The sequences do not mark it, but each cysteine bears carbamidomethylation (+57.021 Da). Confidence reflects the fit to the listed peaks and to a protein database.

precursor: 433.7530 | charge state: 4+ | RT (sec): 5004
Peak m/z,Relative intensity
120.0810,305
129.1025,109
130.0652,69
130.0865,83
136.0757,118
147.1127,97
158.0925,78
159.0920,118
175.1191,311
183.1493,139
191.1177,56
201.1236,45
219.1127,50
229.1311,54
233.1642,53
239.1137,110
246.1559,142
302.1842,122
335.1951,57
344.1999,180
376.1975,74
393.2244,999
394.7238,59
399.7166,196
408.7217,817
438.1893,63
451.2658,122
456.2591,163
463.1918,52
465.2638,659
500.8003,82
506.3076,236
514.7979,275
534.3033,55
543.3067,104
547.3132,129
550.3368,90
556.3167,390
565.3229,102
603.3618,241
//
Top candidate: HTVVLHELVTPIFAR
ID confidence: 0.99
Other candidates: nothing close
Formula: C81H130N22O20 | Theoretical neutral mass: 1730.9832 Da | Share of listed intensity explained: 80% | Bond coverage: 11 of 14 | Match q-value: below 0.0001 | Species: Nematostella vectensis | Observed mass: 1730.983 Da | Order not fixed by the main ion series: H1-T2, V3-L5
Annotation:
y3 393.2244
b7²⁺ 408.7217
b8²⁺ 465.2638
b10-H2O²⁺ 556.3167
y1 175.1191
immonium F 120.0810
b9²⁺ 514.7979
y5 603.3618
y4 506.3076
b7-H2O²⁺ 399.7166
b6²⁺ 344.1999
b8-H2O²⁺ 456.2591
y2 246.1559
y5²⁺ 302.1842
b2 239.1137
b10²⁺ 565.3229
b5 550.3368
y1-NH3 158.0925
y3-NH3 376.1975
b6-H2O²⁺ 335.1951
internal FA-CO 191.1177
y2-NH3 229.1311
internal FA 219.1127
internal TV 201.1236

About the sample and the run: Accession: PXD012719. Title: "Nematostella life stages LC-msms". The sample originates from Nematostella vectensis. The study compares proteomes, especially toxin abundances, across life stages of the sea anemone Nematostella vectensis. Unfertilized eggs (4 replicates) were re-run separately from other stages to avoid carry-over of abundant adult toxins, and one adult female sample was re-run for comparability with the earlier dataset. For digestion, trypsin was used. Fragmentation by HCD; spectra measured on Q Exactive.